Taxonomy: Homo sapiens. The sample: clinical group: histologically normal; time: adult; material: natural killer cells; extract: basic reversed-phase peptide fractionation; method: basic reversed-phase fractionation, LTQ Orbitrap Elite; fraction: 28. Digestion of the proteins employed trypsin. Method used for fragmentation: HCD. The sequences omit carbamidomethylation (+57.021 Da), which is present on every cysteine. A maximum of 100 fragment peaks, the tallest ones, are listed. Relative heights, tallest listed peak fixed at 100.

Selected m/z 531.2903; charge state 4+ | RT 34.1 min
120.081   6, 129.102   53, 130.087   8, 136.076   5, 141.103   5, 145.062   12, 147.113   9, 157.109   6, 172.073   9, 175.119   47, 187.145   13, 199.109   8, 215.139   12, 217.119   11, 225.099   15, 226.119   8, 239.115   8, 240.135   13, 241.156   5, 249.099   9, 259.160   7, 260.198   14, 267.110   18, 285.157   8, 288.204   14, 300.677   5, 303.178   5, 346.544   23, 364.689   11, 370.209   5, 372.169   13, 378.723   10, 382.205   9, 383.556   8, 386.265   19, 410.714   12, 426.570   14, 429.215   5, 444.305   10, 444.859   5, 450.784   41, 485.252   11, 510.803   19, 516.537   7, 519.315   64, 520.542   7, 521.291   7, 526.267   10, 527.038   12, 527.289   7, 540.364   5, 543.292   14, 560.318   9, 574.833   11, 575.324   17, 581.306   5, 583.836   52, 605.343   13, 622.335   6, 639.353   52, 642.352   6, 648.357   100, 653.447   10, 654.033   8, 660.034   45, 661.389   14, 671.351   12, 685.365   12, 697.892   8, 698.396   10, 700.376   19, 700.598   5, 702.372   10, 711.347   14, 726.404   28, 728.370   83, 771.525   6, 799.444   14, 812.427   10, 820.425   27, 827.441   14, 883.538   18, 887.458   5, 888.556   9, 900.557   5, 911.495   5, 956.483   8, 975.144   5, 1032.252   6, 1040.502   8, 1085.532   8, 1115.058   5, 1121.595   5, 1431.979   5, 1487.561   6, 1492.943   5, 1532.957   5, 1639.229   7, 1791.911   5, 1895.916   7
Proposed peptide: (carb)-TLREQGVEEHETLLLRR
ID confidence: high, 99%
Monoisotopic mass: 2121.1291 Da | Mass error: +1.4 ppm | Share of listed intensity explained: 65% | Protein match: Talin-1 (TLN1, Q9Y490) | Residues: 179-195 | Species: Homo sapiens | Precursor neutral mass: 2121.132 Da
Marked peaks: 145.062: b1; 157.109: y1-H2O; 175.119: y1; 187.145: internal TL-CO; 215.139: internal TL; 239.115: internal EH-CO; 240.135: b2-H2O; 249.099: internal EH-H2O; 267.110: internal EH; 285.157: internal QGV; 346.544: y8³⁺; 364.689: b6²⁺; 386.265: y6²⁺; 444.305: y3; 450.784: y7²⁺; 510.803: y8-NH3²⁺; 519.315: y8²⁺; 526.267: b4-NH3; 527.038: precursor-NH3⁴⁺; 527.289: y13³⁺; 540.364: y4-NH3; 543.292: b4; 574.833: y9-H2O²⁺; 575.324: y9-NH3²⁺; 583.836: y9²⁺; 622.335: y15³⁺; 639.353: y10-H2O²⁺; 648.357: y10²⁺; 653.447: y5-NH3; 660.034: y16³⁺; 671.351: b5; 697.892: y11²⁺; 698.396: y11²⁺ 13C; 700.376: a6; 711.347: b6-NH3; 726.404: y12²⁺; 728.370: b6; 771.525: y6; 799.444: a7; 827.441: b7; 883.538: y7-NH3; 887.458: b15-H2O²⁺; 900.557: y7; 956.483: b8; 1085.532: b9; 1791.911: b15